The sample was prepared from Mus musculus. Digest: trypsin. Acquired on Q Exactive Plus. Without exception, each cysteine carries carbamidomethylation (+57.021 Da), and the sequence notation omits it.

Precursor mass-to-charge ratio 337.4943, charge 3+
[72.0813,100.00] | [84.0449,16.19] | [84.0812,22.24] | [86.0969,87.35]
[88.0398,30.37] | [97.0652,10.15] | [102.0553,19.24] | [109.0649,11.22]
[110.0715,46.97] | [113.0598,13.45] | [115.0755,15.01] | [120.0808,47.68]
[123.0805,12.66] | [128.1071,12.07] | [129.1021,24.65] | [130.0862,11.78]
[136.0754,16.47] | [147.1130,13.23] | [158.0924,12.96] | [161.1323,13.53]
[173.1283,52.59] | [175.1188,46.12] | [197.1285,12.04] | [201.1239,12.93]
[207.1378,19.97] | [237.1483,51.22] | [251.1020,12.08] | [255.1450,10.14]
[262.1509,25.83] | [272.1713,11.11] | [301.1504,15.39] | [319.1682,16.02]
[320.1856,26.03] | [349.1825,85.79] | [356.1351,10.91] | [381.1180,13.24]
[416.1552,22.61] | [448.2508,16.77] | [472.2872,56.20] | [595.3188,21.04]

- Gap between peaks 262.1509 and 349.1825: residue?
  The match is serine (S): gap 87.0316, residue mass 87.0320.

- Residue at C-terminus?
  Residue: arginine (R).

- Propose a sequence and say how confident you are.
  DYHFVSSR [99%]

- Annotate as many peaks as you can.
  immonium V = 72.08, a1 = 88.04, immonium H = 110.07, immonium F = 120.08, immonium Y = 136.08, y1-NH3 = 158.09, y1 = 175.12, a2 = 251.10, y2 = 262.15, y3 = 349.18, b3 = 416.16, y4 = 448.25, y5 = 595.32

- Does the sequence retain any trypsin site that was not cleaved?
  No site was missed.

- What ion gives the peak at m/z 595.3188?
  The peak at m/z 595.3188 belongs to y5, i.e. the last 5 residues (FVSSR), charge 1+.

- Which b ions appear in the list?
  b3.

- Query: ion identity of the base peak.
  At m/z 72.0813: immonium V, corresponding to the immonium ion of valine.